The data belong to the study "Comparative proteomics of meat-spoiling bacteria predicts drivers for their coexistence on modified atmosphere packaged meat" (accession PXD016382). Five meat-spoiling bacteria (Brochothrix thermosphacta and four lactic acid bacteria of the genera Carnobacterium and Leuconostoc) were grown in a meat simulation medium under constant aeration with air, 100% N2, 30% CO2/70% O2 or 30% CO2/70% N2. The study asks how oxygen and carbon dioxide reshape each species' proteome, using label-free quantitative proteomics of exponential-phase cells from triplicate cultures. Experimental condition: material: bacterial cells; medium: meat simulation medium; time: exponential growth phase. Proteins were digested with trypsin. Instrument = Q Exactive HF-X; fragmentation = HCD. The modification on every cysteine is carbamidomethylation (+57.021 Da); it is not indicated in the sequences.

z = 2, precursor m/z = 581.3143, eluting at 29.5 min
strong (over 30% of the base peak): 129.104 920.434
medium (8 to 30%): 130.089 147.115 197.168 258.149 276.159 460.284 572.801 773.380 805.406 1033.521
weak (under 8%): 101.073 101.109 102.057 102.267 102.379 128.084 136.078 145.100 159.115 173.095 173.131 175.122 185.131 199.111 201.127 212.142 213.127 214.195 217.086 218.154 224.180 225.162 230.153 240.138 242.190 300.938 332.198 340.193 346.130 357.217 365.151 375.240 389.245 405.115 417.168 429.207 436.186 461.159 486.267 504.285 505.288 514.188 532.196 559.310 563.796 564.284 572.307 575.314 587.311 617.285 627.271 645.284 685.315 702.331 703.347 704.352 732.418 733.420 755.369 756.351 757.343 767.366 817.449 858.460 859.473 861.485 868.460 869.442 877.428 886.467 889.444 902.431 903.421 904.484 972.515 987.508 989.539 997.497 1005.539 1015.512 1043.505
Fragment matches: 101.109: a1, 102.057: imm(E), 129.104: y1-H2O, 130.089: y1-NH3, 147.115: y1, 185.131: internal AI, 214.195: a2, 217.086: internal DT, 224.180: b2-H2O, 225.162: b2-NH3, 242.190: b2, 258.149: y2-H2O, 276.159: y2, 340.193: b3-NH3, 346.130: internal DTE, 357.217: b3, 389.245: y3, 417.168: internal TEDA, 429.207: internal EDAI, 460.284: y4, 461.159: internal DTED, 572.307: p-H2O++, 572.801: p-NH3++, 575.314: y5, 587.311: b5, 685.315: b6-NH3, 704.352: y6, 755.369: b7-H2O, 756.351: b7-NH3, 773.380: b7, 805.406: y7, 868.460: b8-H2O, 869.442: b8-NH3, 886.467: b8, 902.431: y8-H2O, 920.434: y8, 987.508: a9, 997.497: b9-H2O, 1015.512: b9, 1033.521: y9
Suggested sequence: KIDTEDAIEK
Chance of being right: 99%
Mods: none
Chemical formula: C49H84N12O20
Theoretical neutral mass: 1160.5925 Da
Mass error: +18.5 ppm
Bonds covered: 9 of 9
Order taken from the database: none